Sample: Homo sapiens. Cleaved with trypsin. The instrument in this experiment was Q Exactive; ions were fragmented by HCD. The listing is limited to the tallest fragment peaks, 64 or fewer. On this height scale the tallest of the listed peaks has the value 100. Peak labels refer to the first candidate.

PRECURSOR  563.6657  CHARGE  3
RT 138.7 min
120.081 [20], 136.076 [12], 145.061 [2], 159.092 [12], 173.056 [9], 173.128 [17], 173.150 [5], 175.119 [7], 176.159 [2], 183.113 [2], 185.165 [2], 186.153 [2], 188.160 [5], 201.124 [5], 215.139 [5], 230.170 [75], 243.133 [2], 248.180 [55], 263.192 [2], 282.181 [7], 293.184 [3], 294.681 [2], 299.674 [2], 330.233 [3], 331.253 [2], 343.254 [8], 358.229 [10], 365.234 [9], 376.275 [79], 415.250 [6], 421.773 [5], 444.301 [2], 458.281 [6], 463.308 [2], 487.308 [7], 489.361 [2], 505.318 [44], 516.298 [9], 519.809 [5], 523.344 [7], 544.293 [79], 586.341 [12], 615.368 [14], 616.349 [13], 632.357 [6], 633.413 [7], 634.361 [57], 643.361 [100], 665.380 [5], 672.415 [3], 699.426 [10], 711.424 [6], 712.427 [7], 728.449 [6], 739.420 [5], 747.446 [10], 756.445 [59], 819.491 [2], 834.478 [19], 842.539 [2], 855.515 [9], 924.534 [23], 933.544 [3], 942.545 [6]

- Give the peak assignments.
  y1 +K[+229.1629]: 376.275
y2 +E: 505.318
y3 +E: 634.361
y4 +I: 747.446
y5 +S: 834.478
y6 +V: 933.544
b1 +[+229.1629]-Q: 358.229
b2 +G: 415.250
b3 +E: 544.293
b4 +V: 643.361
b5 +I: 756.445
b6 +V: 855.515
b7 +S: 942.545
y2-H2O: 487.308
y3-H2O: 616.349
b5-NH3: 739.420
b7-H2O: 924.534
a1: 330.233
a3: 516.298
a4: 615.368
a5: 728.449
internal SI-CO: 173.128
internal SI-H2O: 183.113
internal SI: 201.124
internal IE-CO: 215.139
internal IE: 243.133
whole tag: 230.170

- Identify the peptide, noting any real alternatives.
  1) [+229.1629]-QGEVIVSIEEK[+229.1629], probability 99%